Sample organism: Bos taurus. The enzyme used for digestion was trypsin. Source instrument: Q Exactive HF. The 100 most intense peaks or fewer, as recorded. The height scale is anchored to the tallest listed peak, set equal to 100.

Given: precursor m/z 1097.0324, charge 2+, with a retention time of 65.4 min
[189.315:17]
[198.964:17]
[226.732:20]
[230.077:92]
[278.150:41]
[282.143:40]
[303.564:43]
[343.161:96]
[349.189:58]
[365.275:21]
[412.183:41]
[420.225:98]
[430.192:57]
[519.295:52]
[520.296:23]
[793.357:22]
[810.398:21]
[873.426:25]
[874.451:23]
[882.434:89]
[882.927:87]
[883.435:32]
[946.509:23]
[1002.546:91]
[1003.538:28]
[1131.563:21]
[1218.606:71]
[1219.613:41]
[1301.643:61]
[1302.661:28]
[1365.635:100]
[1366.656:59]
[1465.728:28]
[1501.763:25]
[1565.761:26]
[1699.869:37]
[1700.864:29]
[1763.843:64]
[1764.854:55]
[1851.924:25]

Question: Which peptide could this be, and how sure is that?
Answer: NDLSPTTVM[Oxidation]SEGAQNIVAAMK - confident

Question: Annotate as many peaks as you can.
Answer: y2 at 278.150 | y3 at 349.189 | y4 at 420.225 | y5 at 519.295 | y10 at 1002.546 | y11 at 1131.563 | y12 at 1218.606 | y13 at 1365.635 | y15 at 1565.761 | y17 at 1763.843 | y17²⁺ at 882.434 | b2 at 230.077 | b3 at 343.161 | b4 at 430.192 | y13-CH4SO at 1301.643 | y15-CH4SO at 1501.763 | y17-CH4SO at 1699.869 | y17-H2O²⁺ at 873.426 | b4-H2O at 412.183 | b8-H2O at 810.398 | y5 isotope at 520.296 | y12 isotope at 1219.613 | y17-CH4SO isotope at 1700.864 | y17 isotope at 1764.854

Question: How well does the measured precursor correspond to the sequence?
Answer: The mass error is +2.2 ppm, as the calculated m/z is 1097.0299.